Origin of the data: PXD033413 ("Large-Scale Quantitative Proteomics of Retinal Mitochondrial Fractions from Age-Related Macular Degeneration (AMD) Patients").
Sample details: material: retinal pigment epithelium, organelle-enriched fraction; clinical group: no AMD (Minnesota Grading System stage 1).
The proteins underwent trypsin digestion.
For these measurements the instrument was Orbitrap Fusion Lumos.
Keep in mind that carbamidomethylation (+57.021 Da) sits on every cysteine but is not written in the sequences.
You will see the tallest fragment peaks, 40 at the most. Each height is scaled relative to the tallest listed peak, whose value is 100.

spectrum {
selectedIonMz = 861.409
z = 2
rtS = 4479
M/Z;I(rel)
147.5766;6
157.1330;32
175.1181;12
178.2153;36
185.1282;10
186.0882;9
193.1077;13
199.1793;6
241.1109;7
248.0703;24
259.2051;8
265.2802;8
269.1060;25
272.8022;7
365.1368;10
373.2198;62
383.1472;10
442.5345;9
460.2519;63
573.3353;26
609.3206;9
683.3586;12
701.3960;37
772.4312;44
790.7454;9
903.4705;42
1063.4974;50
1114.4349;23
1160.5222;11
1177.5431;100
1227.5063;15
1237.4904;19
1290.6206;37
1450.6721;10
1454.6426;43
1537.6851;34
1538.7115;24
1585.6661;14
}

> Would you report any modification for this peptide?
No modifications to list.

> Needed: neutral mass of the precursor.
It comes to 1720.803 Da, via (m/z − 1.00728) × 2.

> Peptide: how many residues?
Residues: 15.

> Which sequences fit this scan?
AISCLNCMAQLSPTR
Certainty: almost certain

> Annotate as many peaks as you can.
| m/z | ion |
|---|---|
| 157.1330 | a2 |
| 175.1181 | y1 |
| 185.1282 | b2 |
| 248.0703 | SC internal |
| 373.2198 | y3 |
| 460.2519 | y4 |
| 573.3353 | y5 |
| 701.3960 | y6 |
| 772.4312 | y7 |
| 903.4705 | y8 |
| 1063.4974 | y9 |
| 1160.5222 | y10-17 |
| 1177.5431 | y10 |
| 1290.6206 | y11 |
| 1450.6721 | y12 |
| 1537.6851 | y13 |

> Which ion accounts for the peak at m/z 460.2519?
The peak at m/z 460.2519 belongs to y4, i.e. the last 4 residues (SPTR), charge 1+.